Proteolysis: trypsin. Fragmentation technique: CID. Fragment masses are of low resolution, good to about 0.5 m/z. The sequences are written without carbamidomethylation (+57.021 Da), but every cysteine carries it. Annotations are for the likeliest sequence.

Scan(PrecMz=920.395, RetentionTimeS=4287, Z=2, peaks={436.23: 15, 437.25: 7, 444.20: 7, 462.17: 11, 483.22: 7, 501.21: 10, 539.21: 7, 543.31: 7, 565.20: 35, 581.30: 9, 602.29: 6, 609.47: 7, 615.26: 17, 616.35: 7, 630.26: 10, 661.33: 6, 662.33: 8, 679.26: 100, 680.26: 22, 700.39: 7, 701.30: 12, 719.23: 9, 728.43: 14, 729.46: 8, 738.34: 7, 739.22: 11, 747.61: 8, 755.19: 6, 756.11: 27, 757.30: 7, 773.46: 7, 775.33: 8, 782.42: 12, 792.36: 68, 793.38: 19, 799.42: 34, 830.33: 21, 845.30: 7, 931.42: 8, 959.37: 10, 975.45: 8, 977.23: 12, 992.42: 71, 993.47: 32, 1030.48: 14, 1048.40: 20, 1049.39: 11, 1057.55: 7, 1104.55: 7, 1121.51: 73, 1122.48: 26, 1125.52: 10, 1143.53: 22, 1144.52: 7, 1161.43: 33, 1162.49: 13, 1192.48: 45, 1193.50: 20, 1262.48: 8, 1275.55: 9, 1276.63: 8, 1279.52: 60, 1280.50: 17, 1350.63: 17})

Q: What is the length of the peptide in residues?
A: 16 residues long.

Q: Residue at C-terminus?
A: The residue is arginine (R).

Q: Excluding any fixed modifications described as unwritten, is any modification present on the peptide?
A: Yep: oxidation on M14.

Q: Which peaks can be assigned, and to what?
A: y3 +M[Oxidation]NR at 436.23, y4 +E at 565.20, y5 +N at 679.26, y6 +L at 792.36, y8 +EA at 992.42, y9 +E at 1121.51, y10 +A at 1192.48, y11 +S at 1279.52, y12 +A at 1350.63, b7 at 719.23, b9 +EE at 977.23, b10 +A at 1048.40, b11 +L at 1161.43, b12 +N at 1275.55, y5-H2O at 661.33, y6-NH3 at 775.33, y7-H2O at 845.30, y8-NH3 at 975.45, y9-NH3 at 1104.55, y11-NH3 at 1262.48, b5-H2O at 543.31, b6-H2O at 630.26, b7-H2O at 701.30, b8-H2O at 830.33, b9-H2O at 959.37, b10-H2O at 1030.48, b11-H2O at 1143.53, a4 at 462.17, y5 13C at 680.26, y6 13C at 793.38, y8 13C at 993.47, b10 13C at 1049.39, y9 13C at 1122.48, b11-H2O 13C at 1144.52, b11 13C at 1162.49, y10 13C at 1193.50, b12 13C at 1276.63, y11 13C at 1280.50

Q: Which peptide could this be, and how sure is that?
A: VTECASAEEALNEM[Oxidation]NR
Posterior probability: 99%

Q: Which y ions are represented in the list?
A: y3, y4, y5, y6, y8, y9, y10, y11 and y12.

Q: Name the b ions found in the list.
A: b7, b9, b10, b11 and b12.